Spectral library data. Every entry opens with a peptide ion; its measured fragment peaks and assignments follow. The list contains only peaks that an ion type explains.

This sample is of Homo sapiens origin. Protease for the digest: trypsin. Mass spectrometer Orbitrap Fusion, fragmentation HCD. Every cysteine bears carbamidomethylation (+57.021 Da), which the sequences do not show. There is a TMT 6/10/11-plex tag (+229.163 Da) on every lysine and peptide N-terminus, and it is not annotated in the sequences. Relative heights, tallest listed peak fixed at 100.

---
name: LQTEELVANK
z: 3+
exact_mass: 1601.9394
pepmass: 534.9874
mz_array: [102.055, 143.118, 171.113, 185.165, 213.160, 230.170, 241.082, 259.092, 272.668, 281.181, 342.200, 343.254, 360.140, 376.276, 471.313, 473.292, 490.319, 543.348, 544.328, 554.350, 561.356, 572.362, 643.398, 660.425, 673.409, 701.404, 773.509, 802.452, 812.437, 830.446, 902.550, 915.536, 925.519, 943.530, 1042.600]
intensity_array: [8, 2, 3, 2, 1, 11, 2, 2, 1, 1, 7, 3, 1, 18, 9, 5, 49, 1, 7, 3, 86, 11, 2, 22, 2, 25, 3, 7, 2, 100, 1, 5, 2, 51, 4]
label: ["E immonium", "VA-28 internal", "VA internal", "LV-28 internal", "LV internal", "whole tag", "EE-18 internal", "EE internal", "y3-17^2+", "y3^2+", "ELV internal", "b1", "TEE internal", "y1", "b2", "y2-17", "y2", "y3-18", "y3-17", "b3-18", "y3", "b3", "y4-17", "y4", "a4", "b4", "y5", "a5", "b5-18", "b5", "y6", "a6", "b6-18", "b6", "b7"]
Confidence: very strong, 99%

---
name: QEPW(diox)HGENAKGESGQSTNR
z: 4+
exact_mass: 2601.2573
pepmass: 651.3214
mz_array: [110.071, 175.119, 230.170, 330.234, 358.228, 459.277, 487.271, 584.326, 600.965, 605.303, 647.070, 647.319, 662.317, 682.360, 739.379, 749.351, 784.381, 794.897, 795.394, 802.393, 803.906, 823.409, 832.414, 900.942, 935.419]
intensity_array: [29, 11, 18, 5, 14, 6, 55, 8, 36, 5, 35, 42, 10, 14, 24, 12, 13, 6, 8, 15, 21, 8, 100, 25, 20]
label: ["H immonium", "y1", "whole tag", "a1", "b1", "a2", "b2", "b3", "y15^3+", "y5", "prec-17^4+", "prec-17^4+ M+1", "y6", "y11^2+", "y12^2+", "y7", "b4-18", "y13-18^2+", "y13-17^2+", "b4", "y13^2+", "y14-18^2+", "y14^2+", "y15^2+", "y9"]
Confidence: strong, 90%

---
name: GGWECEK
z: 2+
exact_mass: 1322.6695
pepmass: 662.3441
mz_array: [133.043, 230.170, 287.192, 316.218, 344.213, 376.275, 502.298, 505.319, 530.292, 631.342, 653.338, 653.832, 659.336, 665.349, 791.375, 794.391, 819.365, 920.415, 948.408, 1037.493]
intensity_array: [5, 100, 13, 3, 12, 43, 13, 14, 19, 25, 10, 10, 33, 33, 4, 22, 10, 8, 22, 14]
label: ["C(cam) immonium", "whole tag", "b1", "a2", "b2", "y1", "a3", "y2", "b3", "a4", "prec-18^2+", "prec-17^2+", "b4", "y3", "a5", "y4", "b5", "a6", "b6", "y6"]
Confidence: very strong, 99%

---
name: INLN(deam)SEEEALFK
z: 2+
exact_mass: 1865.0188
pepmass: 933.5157
mz_array: [230.170, 315.259, 343.254, 376.276, 457.297, 523.344, 542.385, 570.381, 636.429, 685.408, 707.465, 772.438, 836.510, 901.484, 924.514, 925.010, 965.553, 1030.522, 1076.584, 1094.592, 1159.570, 1181.625, 1202.614, 1230.604, 1279.635, 1296.653, 1326.674, 1343.689, 1409.744, 1490.758, 1523.783]
intensity_array: [100, 28, 44, 60, 28, 44, 12, 20, 19, 76, 30, 9, 19, 22, 31, 42, 18, 21, 10, 10, 37, 55, 5, 42, 4, 27, 4, 31, 12, 18, 38]
label: ["whole tag", "a1", "b1", "y1", "b2", "y2", "a3", "b3", "y3", "b4", "y4", "b5", "y5", "b6", "prec-18^2+", "prec-17^2+", "y6", "b7", "y7-18", "y7", "b8", "y8", "a9", "b9", "y9-17", "y9", "b10-17", "b10", "y10", "b11", "y11"]
Confidence: very strong, 99%